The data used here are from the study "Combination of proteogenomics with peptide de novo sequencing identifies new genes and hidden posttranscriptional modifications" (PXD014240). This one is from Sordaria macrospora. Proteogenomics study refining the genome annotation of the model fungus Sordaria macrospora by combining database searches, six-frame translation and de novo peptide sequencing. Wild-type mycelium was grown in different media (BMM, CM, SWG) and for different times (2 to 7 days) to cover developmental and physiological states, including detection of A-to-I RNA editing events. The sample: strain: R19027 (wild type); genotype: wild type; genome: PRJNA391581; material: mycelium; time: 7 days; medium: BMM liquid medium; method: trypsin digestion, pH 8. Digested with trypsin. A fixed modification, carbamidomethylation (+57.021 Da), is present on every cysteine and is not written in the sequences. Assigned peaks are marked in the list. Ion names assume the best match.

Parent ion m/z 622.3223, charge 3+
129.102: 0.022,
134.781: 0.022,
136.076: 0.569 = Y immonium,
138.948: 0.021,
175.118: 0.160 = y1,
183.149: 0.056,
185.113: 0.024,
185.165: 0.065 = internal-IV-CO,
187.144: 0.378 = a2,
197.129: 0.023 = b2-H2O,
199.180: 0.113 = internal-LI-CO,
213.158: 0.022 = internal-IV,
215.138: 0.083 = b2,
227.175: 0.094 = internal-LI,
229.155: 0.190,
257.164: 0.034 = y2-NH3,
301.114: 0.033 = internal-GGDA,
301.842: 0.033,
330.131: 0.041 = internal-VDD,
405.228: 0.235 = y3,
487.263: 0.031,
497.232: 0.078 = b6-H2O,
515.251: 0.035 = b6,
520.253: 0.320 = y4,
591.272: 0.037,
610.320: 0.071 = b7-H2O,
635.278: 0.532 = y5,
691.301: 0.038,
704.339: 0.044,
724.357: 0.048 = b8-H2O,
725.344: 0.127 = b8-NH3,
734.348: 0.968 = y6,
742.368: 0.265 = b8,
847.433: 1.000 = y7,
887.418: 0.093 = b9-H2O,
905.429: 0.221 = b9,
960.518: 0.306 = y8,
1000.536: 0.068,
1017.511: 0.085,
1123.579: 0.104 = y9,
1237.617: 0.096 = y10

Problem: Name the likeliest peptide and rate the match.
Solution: TLGGDALNYLIVDDMVR - near certain, 99%

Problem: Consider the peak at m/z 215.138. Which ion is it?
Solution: It is b2 at m/z 215.138: the first 2 residues (TL), charge 1+.